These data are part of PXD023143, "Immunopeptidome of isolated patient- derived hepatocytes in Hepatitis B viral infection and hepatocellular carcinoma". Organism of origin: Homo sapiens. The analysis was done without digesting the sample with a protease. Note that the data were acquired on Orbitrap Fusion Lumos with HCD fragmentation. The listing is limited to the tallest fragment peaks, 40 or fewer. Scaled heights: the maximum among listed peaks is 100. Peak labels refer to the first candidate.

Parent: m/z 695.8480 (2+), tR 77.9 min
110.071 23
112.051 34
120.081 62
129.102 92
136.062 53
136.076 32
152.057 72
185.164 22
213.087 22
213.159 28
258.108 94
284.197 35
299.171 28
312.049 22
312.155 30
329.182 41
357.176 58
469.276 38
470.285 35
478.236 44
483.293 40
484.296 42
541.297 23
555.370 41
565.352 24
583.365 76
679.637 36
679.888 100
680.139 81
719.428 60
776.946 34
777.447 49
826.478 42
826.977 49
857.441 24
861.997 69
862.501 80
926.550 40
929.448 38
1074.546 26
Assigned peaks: 258.108 b(3) +ADA; 357.176 b(4) +V; 541.297 b(6) +IA; 857.441 y(10)-CH4SO; 329.182 a(4)
Shortlist:
1. ADAVIAAGGDGTM(ox)LL	60%